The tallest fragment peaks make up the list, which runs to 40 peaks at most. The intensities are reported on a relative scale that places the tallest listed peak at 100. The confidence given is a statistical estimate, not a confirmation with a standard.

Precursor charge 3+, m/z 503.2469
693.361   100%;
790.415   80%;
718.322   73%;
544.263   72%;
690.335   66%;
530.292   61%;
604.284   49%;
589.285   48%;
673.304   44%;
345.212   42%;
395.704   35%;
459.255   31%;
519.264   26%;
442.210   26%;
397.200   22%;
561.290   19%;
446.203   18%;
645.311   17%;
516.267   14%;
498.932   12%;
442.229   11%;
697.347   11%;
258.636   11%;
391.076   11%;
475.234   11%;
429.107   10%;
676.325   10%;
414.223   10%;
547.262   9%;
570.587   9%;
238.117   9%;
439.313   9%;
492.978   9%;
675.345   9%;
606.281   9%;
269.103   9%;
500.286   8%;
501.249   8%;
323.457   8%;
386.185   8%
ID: [Carbamidomethyl]-GGNRFEPYANPTK
Confidence: 70%
Measured neutral mass: 1506.719 Da
Peak annotations: {"693.36": "y_6", "790.42": "y_7", "718.32": "b_6", "690.34": "a_6", "530.29": "y_5", "589.29": "b_5", "345.21": "y_3", "395.70": "y_7^2", "459.26": "y_4", "442.21": "b_4", "561.29": "a_5", "446.20": "int. PYAN", "442.23": "y_4-NH3", "697.35": "y_12^2", "676.33": "y_6-NH3", "414.22": "a_4", "547.26": "int. NRFE", "675.35": "y_6-H2O"}

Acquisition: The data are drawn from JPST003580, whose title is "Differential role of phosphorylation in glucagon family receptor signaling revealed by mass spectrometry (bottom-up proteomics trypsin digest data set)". Organism: Homo sapiens. Conditions of this sample: strain: FreeStyle 293-F; material: cells; treatment: biotinylated GCGR agonist; dose: 1 µM; time: 10 min. Enzyme used for proteolysis: trypsin.